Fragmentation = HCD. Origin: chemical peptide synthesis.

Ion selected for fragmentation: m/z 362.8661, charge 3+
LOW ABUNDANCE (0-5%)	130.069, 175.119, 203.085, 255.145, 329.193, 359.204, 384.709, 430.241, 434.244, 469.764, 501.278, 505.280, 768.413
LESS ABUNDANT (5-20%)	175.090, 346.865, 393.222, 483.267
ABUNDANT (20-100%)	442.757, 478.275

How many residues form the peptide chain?
10 residues long.

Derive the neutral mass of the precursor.
Multiplying (m/z − 1.00728) by 3 gives a neutral mass of 1085.576 Da.

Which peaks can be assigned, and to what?
175.090  a2
175.119  y1
203.085  b2
255.145  y2-NH3
329.193  y6^2
359.204  y3
384.709  y7-NH3^2
393.222  y7^2
430.241  y4
434.244  y8-NH3^2
442.757  y8^2
469.764  y9-NH3^2
478.275  y9^2
483.267  y5-H2O
501.278  y5
768.413  y7-NH3

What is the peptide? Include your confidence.
MAVQRAASPR
Reliability: 99%
Lower-ranked matches: none

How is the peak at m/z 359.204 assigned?
m/z 359.204 is assigned as y3, that is, the last 3 residues (SPR), charge 1+.

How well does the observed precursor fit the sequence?
The deviation from the calculated m/z of 362.8661 is +0.1 ppm.

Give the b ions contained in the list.
b2.